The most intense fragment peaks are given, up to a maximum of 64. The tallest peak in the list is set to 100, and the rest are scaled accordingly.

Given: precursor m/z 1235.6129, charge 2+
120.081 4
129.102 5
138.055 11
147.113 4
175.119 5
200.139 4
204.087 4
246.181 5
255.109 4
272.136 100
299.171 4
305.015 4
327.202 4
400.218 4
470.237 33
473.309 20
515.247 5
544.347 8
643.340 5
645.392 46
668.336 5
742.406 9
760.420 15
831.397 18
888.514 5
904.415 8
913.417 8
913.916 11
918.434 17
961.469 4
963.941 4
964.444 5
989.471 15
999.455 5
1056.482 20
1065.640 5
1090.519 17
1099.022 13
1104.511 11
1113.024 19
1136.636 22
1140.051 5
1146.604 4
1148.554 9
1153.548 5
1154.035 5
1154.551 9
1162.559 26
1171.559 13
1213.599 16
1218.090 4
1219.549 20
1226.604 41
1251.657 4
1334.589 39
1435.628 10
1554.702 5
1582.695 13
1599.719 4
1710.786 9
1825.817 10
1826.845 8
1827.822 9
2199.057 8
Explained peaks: 272.14: b2; 645.39: y6; 1226.60: prec-H2O++; 1334.59: b12; 470.24: b4; 1162.56: b21++; 1136.64: y10; 473.31: y4; 1219.55: b11; 1056.48: b19++; 1113.02: b20++; 831.40: b7; 918.43: b8; 1090.52: b10; 989.47: b9; 760.42: y7; 1582.70: b14; 1104.51: b20-NH3++; 913.92: b16++ M+1; 1825.82: b16; 1435.63: b13; 742.41: y7-H2O; 1148.55: y21-H2O++; 1710.79: b15; 2199.06: y20; 904.42: b16-H2O++; 913.42: b16++; 544.35: y5; 1153.55: b21-H2O++; 999.46: b18++; 129.10: y1-H2O; 246.18: y2; 668.34: b6; 888.51: y8; 964.44: b17++ M+1; 1154.04: b21-NH3++; 1554.70: a14; 400.22: TANL internal; 299.17: ANL internal; 961.47: a9; 147.11: y1; 327.20: NLV internal; 255.11: b2-NH3; 120.08: immonium F; 963.94: b17++; 1251.66: y11
Peptide matches:
#1 RDPTPTYSATEDTFKDTANLVK - 0.99
Elemental formula: C107H168N28O39 | Monoisotopic mass: 2469.2023 Da | Intensity explained: 84% | Organism: Homo sapiens | Neutral mass: 2469.211 Da | Order not shown by the fragments: R1-D2, P3-T4, P5-T6

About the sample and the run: Sample species: Homo sapiens. Recorded for this sample: material: kidney tissue; method: LC-MS/MS, Q Exactive HF. Digest: trypsin. Fragmentation | HCD.